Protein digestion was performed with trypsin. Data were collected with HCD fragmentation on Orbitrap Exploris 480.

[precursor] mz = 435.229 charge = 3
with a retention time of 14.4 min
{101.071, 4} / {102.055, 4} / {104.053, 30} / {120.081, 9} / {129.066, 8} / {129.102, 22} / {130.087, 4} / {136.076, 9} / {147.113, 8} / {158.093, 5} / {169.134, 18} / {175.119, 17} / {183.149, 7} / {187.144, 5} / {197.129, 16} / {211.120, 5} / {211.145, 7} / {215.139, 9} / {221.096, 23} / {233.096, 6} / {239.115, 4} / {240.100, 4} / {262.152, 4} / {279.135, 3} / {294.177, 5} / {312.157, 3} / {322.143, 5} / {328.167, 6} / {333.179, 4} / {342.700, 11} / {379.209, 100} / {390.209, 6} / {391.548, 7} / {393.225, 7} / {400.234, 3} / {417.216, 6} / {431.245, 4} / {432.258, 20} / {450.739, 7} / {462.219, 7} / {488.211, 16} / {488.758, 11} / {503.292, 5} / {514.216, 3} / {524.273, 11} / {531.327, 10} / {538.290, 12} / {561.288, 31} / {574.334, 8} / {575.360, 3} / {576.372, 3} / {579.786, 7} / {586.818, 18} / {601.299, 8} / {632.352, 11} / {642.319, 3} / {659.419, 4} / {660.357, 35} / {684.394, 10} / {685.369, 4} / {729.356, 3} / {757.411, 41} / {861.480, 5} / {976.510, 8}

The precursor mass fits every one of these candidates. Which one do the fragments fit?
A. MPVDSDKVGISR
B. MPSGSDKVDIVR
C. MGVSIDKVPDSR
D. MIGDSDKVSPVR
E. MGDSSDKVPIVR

It is A, MPVDSDKVGISR. Series b and y, matched ions: 12 for A, 3 for B, 3 for C, 2 for D and 2 for E.

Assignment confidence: 99%
Peak assignments:
175.119	y1+
262.152	y2+
432.258	y4+
531.327	y5+
659.419	y6+
861.480	y8+
431.245	y8++
976.510	y9+
488.758	y9++
538.290	y10++
586.818	y11++
391.548	y11+++
328.167	b3+
158.093	y1-NH3+
169.134	internal PV-CO
197.129	internal PV
312.157	internal PVD
514.216	internal PVDSD
104.053	imm M
Likely co-fragmented peptide: LPVVEGEK/2 at m/z 435.75, with y1+ 147.113, b2+ 211.145, y3+ 333.179, y4+ 462.219, y5+ 561.288, y6+ 660.357, y7+ 757.411